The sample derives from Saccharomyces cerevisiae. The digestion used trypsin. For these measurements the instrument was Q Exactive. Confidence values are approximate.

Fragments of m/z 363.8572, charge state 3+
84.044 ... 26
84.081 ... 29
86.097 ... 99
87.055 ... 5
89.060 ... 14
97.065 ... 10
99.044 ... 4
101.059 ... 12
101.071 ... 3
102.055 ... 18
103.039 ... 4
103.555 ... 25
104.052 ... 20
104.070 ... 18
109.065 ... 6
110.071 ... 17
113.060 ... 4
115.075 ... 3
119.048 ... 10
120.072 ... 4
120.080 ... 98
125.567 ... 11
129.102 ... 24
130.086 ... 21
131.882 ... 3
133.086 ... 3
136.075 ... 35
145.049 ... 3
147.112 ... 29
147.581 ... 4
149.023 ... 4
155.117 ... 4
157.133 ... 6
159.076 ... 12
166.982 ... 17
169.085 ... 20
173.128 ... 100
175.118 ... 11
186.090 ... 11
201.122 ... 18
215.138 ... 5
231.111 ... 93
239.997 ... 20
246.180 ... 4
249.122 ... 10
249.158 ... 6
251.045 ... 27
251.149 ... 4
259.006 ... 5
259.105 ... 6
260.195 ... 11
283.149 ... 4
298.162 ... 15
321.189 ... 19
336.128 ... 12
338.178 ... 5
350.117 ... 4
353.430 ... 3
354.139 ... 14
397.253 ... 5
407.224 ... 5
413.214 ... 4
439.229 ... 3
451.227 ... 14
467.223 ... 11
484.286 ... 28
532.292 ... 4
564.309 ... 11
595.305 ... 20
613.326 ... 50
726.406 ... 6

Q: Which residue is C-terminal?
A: Lysine, K.

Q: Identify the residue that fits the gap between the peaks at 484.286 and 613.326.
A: The two peaks differ by 129.040; this matches glutamate (E), residue mass 129.043.

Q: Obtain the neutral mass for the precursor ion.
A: From (m/z − 1.00728) × 3 we get 1088.550 Da.

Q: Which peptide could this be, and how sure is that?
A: EFSLESHIK [0.99]

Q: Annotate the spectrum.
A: 84.044 [imm(E-H2O)]; 84.081 [imm(K-NH3)]; 86.097 [imm(L/I)]; 102.055 [a(1)]; 110.071 [imm(H)]; 120.080 [imm(F)]; 129.102 [y(1)-H2O]; 130.086 [y(1)-NH3]; 147.112 [y(1)]; 249.122 [a(2)]; 259.105 [b(2)-H2O]; 260.195 [y(2)]; 298.162 [y(5)-H2O 2+]; 336.128 [internal ESH-H2O]; 338.178 [internal SHI]; 354.139 [internal ESH]; 397.253 [y(3)]; 407.224 [y(7) 2+]; 467.223 [internal LESH]; 484.286 [y(4)]; 613.326 [y(5)]; 726.406 [y(6)]

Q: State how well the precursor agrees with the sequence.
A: Calculation gives m/z 363.8574, hence an error of -0.4 ppm.